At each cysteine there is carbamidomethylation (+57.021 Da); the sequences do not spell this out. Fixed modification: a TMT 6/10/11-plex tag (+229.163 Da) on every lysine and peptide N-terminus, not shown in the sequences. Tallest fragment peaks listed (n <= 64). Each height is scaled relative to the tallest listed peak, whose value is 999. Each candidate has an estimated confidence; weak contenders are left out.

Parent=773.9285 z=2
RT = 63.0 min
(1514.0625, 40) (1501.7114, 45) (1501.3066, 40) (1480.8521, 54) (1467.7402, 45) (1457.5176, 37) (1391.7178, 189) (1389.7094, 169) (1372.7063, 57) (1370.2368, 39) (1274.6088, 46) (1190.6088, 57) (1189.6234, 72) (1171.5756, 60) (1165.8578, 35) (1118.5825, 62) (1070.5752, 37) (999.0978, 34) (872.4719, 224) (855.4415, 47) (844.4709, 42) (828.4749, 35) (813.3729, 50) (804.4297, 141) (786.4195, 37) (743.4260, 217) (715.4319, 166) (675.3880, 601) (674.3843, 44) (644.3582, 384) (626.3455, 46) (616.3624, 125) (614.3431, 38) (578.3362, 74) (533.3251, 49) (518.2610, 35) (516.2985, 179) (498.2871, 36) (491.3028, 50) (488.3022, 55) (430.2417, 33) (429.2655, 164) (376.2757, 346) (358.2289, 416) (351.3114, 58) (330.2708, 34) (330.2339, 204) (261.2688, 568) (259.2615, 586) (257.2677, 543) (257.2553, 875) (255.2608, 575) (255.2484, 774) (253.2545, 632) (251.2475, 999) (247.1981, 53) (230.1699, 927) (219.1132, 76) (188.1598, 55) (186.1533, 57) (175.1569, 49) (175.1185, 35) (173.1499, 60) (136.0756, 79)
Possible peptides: {"QASQVEPSDK": 0.99}
Theoretical neutral mass: 1545.8404 Da
Share of listed intensity explained: 39%
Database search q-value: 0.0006
Taxon: Mytilus galloprovincialis
Observed mass: 1545.842 Da
Residues whose order the peaks leave open: none
Labelled peaks: 376.2757 y1 | 491.3028 y2 | 578.3362 y3 | 675.3880 y4 | 804.4297 y5 | 1118.5825 y8 | 1189.6234 y9 | 358.2289 b1 | 429.2655 b2 | 516.2985 b3 | 644.3582 b4 | 743.4260 b5 | 872.4719 b6 | 1171.5756 b9 | 786.4195 y5-H2O | 498.2871 b3-H2O | 626.3455 b4-H2O | 855.4415 b6-NH3 | 330.2339 a1 | 488.3022 a3 | 616.3624 a4 | 715.4319 a5 | 844.4709 a6 | 230.1699 whole tag

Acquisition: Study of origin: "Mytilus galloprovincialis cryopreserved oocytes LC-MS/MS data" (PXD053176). The sample was taken from Mytilus galloprovincialis. Experimental condition: material: oocytes; multiplexed conditions: seawater control, DMSO 1.5 M, ethylene glycol 1.5 M, each cryoprotectant with flash freezing or monitored slow freezing; fraction: 2. Proteins were cut into peptides with trypsin. Spectrometer: LTQ Orbitrap Elite.